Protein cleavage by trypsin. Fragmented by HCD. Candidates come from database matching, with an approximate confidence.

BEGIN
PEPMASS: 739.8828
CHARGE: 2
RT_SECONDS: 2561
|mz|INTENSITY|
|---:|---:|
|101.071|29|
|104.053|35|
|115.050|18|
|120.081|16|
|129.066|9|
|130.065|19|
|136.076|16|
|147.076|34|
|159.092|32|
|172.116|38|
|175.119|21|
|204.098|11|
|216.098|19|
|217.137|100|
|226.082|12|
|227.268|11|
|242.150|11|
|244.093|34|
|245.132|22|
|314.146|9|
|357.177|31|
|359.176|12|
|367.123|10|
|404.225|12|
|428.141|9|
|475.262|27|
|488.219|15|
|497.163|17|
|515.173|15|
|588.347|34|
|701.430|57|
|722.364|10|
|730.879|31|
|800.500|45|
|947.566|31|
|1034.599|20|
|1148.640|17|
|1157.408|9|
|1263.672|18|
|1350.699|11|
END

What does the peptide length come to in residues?
Residue count: 13.

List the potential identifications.
QSDNSFVLLATQR
Certainty: confident

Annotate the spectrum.
175.119 [y1 +R], 404.225 [y3 +TQ], 475.262 [y4 +A], 588.347 [y5 +L], 701.430 [y6 +L], 800.500 [y7 +V], 947.566 [y8 +F], 1034.599 [y9 +S], 1148.640 [y10 +N], 1263.672 [y11 +D], 1350.699 [y12 +S], 216.098 [b2 +QS], 428.141 [b4-NH3], 515.173 [b5-NH3], 101.071 [a1], 730.879 [p-H2O++], 120.081 [immonium F]

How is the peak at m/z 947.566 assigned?
The ion observed at m/z 947.566 is y8. It represents the last 8 residues (FVLLATQR), charge 1+.

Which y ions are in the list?
y1, y3, y4, y5, y6, y7, y8, y9, y10, y11 and y12.

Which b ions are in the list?
b2.